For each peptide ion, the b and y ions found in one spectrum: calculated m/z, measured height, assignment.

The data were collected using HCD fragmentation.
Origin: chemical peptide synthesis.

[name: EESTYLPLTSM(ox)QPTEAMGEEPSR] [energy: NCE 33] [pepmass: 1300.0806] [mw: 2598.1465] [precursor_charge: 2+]
mz & Abundance [%] & label \\
175.119 & 100 & y1 \\
346.124 & 43 & b3 \\
359.204 & 91 & y3 \\
488.246 & 85 & y4 \\
674.310 & 48 & y6 \\
938.924 & 46 & y17++ \\
1478.625 & 45 & y13 \\
1565.657 & 60 & y14 \\
1876.842 & 95 & y17 \\
END

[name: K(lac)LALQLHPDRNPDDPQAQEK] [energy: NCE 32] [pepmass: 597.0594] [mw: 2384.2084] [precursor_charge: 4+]
mz & Abundance [%] & label \\
147.113 & 33 & y1 \\
276.155 & 8 & y2 \\
302.158 & 7 & y5++ \\
314.207 & 23 & b2 \\
350.685 & 3 & y6++ \\
385.245 & 20 & b3 \\
404.214 & 3 & y3 \\
475.251 & 15 & y4 \\
498.329 & 1 & b4 \\
524.283 & 1 & b13+++ \\
544.809 & 6 & b9++ \\
549.589 & 4 & y14+++ \\
562.625 & 19 & b14+++ \\
587.283 & 14 & y15+++ \\
603.310 & 2 & y5 \\
626.387 & 4 & b5 \\
667.664 & 11 & y17+++ \\
691.343 & 100 & y18+++ \\
700.362 & 60 & y6 \\
704.027 & 2 & b18+++ \\
706.824 & 7 & y12++ \\
729.038 & 14 & y19+++ \\
739.471 & 4 & b6 \\
747.042 & 2 & b19+++ \\
755.350 & 86 & y13++ \\
815.389 & 17 & y7 \\
823.880 & 35 & y14++ \\
843.434 & 9 & b14++ \\
876.530 & 3 & b7 \\
880.422 & 17 & y15++ \\
930.416 & 4 & y8 \\
944.451 & 3 & y16++ \\
955.990 & 13 & b16++ \\
991.508 & 2 & b17++ \\
1000.993 & 1 & y17++ \\
1027.469 & 3 & y9 \\
1036.511 & 3 & y18++ \\
1055.537 & 2 & b18++ \\
1297.613 & 2 & y11 \\
1509.693 & 2 & y13 \\
END

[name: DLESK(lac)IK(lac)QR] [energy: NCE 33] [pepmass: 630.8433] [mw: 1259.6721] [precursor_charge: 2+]
mz & Abundance [%] & label \\
175.119 & 100 & y1 \\
229.118 & 34 & b2 \\
303.178 & 10 & y2 \\
358.161 & 5 & b3 \\
503.294 & 34 & y3 \\
616.378 & 29 & y4 \\
816.494 & 9 & y5 \\
903.526 & 24 & y6 \\
1032.568 & 21 & y7 \\
END

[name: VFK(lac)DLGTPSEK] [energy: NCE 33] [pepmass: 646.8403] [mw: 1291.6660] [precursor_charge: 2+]
mz & Abundance [%] & label \\
147.113 & 9 & y1 \\
247.144 & 16 & b2 \\
276.155 & 7 & y2 \\
363.187 & 9 & y3 \\
366.200 & 1 & y7++ \\
447.260 & 17 & b3 \\
460.240 & 100 & y4 \\
523.772 & 8 & y9++ \\
561.288 & 11 & y5 \\
562.287 & 9 & b4 \\
597.306 & 11 & y10++ \\
618.309 & 43 & y6 \\
675.371 & 1 & b5 \\
731.393 & 42 & y7 \\
732.393 & 13 & b6 \\
833.440 & 2 & b7 \\
846.420 & 90 & y8 \\
1046.536 & 65 & y9 \\
1193.605 & 10 & y10 \\
END

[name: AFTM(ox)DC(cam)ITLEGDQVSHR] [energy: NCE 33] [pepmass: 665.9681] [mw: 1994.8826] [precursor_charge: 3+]
mz & Abundance [%] & label \\
156.593 & 1 & y2++ \\
175.119 & 27 & y1 \\
200.109 & 1 & y3++ \\
219.113 & 27 & b2 \\
249.643 & 1 & y4++ \\
312.178 & 12 & y2 \\
313.672 & 3 & y5++ \\
320.160 & 9 & b3 \\
371.186 & 3 & y6++ \\
399.210 & 46 & y3 \\
399.696 & 12 & y7++ \\
464.218 & 7 & y8++ \\
467.196 & 1 & b4 \\
498.278 & 25 & y4 \\
520.760 & 7 & y9++ \\
571.283 & 11 & y10++ \\
582.223 & 3 & b5 \\
626.337 & 44 & y5 \\
627.826 & 5 & y11++ \\
741.364 & 15 & y6 \\
798.385 & 100 & y7 \\
927.428 & 87 & y8 \\
1040.512 & 51 & y9 \\
1141.560 & 67 & y10 \\
1254.644 & 13 & y11 \\
END

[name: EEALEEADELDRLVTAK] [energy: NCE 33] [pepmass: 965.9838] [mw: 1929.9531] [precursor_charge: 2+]
mz & Abundance [%] & label \\
147.113 & 67 & y1 \\
218.150 & 53 & y2 \\
259.092 & 79 & b2 \\
319.198 & 90 & y3 \\
330.130 & 97 & b3 \\
418.266 & 16 & y4 \\
443.214 & 24 & b4 \\
680.359 & 19 & y12++ \\
687.451 & 49 & y6 \\
744.881 & 30 & y13++ \\
801.423 & 34 & y14++ \\
802.478 & 29 & y7 \\
836.941 & 45 & y15++ \\
915.562 & 23 & y8 \\
1044.605 & 57 & y9 \\
1159.632 & 68 & y10 \\
1230.669 & 100 & y11 \\
1359.711 & 85 & y12 \\
1488.754 & 86 & y13 \\
1601.838 & 26 & y14 \\
1612.770 & 35 & b14 \\
END